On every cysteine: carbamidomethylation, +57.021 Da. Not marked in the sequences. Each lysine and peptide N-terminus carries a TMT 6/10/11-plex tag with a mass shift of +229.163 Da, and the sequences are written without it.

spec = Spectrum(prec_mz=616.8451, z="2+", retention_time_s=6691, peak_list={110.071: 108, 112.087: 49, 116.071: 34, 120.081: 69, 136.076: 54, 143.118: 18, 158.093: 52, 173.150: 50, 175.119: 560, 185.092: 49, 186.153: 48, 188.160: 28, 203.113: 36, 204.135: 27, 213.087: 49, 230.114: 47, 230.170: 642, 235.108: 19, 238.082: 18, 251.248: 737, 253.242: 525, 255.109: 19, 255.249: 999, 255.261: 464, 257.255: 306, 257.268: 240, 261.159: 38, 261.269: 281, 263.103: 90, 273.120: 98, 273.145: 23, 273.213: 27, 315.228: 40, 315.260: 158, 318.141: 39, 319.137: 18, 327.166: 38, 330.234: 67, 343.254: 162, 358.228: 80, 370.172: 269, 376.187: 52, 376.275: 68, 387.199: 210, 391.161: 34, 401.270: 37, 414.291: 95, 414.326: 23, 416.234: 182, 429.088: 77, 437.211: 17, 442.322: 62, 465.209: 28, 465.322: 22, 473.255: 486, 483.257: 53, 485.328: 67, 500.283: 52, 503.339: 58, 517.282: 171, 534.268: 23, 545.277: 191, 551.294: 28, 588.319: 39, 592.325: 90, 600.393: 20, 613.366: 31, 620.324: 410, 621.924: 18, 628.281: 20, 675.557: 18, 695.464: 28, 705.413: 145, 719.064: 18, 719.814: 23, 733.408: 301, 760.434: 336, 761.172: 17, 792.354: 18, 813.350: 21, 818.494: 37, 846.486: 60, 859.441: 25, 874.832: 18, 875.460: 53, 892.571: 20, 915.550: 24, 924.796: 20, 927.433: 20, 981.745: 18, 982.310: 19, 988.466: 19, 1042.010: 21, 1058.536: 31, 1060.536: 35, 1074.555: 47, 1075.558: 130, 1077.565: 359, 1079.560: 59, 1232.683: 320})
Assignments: y1 at 175.119, y3 at 387.199, y4 at 500.283, y5 at 613.366, y6 at 760.434, y7 at 875.460, b1 at 358.228, b2 at 473.255, b3 at 620.324, b4 at 733.408, b5 at 846.486, y1-NH3 at 158.093, y2-NH3 at 273.120, y3-NH3 at 370.172, y4-NH3 at 483.257, a1 at 330.234, a3 at 592.325, a4 at 705.413, a5 at 818.494, p at 1232.683, internal-DFL at 376.187, immonium R-NH3 at 112.087, immonium F at 120.081, tag ion at 230.170
Peptide: QDFLLPDR, probability 0.99
Modified residues: only the fixed ones
Elemental formula: C53[13C]4H90N13[15N]O16
Measured neutral mass: 1231.676 Da
Order not shown by the fragments: P6-D7

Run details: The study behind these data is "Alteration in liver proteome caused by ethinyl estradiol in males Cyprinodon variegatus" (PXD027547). Sample origin: Cyprinodon variegatus. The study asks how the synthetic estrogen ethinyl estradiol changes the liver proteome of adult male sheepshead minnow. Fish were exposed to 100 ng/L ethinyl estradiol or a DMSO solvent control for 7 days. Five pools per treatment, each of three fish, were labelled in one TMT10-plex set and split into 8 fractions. Sample conditions: run type: fraction series; material: liver; sex: male; TMT mix: 5 ethinyl estradiol 100 ng/L pools and 5 solvent control (DMSO) pools; time: 7 days exposure. Digestion enzyme: trypsin. Spectrometer: LTQ Orbitrap Elite.